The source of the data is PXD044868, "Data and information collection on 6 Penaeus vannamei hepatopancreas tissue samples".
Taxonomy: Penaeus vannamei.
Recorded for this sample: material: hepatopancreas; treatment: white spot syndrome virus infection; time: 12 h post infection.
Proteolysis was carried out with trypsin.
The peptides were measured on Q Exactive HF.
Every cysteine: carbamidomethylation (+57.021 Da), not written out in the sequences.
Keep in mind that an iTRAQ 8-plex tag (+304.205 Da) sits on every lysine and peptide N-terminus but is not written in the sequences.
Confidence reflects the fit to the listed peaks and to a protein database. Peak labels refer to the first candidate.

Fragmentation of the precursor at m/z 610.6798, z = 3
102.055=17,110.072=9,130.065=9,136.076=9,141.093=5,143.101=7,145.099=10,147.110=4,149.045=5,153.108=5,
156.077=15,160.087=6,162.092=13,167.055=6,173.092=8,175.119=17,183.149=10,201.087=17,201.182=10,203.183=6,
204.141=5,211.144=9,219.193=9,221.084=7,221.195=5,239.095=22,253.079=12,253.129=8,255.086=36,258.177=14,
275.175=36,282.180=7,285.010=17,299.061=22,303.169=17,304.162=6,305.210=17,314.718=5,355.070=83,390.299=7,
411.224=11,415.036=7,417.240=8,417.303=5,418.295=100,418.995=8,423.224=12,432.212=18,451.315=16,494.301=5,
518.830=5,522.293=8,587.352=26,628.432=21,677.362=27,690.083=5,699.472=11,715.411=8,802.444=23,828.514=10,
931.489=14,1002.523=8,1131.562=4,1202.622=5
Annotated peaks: b1 at 418.295 | y5 at 587.352 | y7 at 802.444 | b3 at 628.432 | y1 at 175.119 | imm. E at 102.055 | intact tag at 305.210 | y8 at 931.489 | internal-PLAE at 411.224 | b4 at 699.472 | b5 at 828.514 | y6 at 715.411 | y9 at 1002.523 | internal-PLA at 282.180 | a1 at 390.299 | y2 at 304.162 | y10 at 1131.562
Suggested sequence: IPLAEAESQGLLER (high)
PTMs: only the fixed ones | Calculated mass: 1829.0201 Da | Backbone bonds with an ion: 10 of 13 | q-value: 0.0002 | Species: Penaeus vannamei | Residues whose order the peaks leave open: P2-L3, G10-L12